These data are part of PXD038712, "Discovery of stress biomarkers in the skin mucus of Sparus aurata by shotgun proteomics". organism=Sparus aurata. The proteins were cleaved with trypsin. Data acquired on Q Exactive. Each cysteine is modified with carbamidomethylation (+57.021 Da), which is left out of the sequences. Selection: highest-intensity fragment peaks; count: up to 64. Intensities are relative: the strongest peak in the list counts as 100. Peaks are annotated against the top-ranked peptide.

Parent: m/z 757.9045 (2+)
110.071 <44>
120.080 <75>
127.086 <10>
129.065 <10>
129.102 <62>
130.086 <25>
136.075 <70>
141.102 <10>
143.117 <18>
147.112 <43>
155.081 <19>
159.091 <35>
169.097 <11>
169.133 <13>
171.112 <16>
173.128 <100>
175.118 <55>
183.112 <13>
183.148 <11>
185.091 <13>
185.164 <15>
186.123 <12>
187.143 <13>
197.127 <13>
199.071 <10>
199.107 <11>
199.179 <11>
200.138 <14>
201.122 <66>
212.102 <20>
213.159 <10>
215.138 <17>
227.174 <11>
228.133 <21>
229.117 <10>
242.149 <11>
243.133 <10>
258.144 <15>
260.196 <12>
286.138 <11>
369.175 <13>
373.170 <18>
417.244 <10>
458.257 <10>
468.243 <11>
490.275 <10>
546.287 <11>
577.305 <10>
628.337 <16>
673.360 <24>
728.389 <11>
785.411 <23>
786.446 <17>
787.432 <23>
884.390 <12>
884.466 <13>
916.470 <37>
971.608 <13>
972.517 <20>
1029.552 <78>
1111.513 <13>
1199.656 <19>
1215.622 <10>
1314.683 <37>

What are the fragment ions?
mz,ion
175.118,y1
417.244,y3
546.287,y4
787.432,y6
916.470,y7
1029.552,y8
1199.656,y10
1314.683,y11
201.122,b2
373.170,b4
183.112,b2-H2O
468.243,b5-H2O
173.128,a2
286.138,DGI internal

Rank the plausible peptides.
TVDGILEQIELER - 99%

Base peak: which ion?
The annotation at m/z 173.128 is a2, which stands for the first 2 residues (TV), charge 1+, minus CO.

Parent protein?
Cullin-4A (CUL4A, A0A671THT0), residues 161 to 173.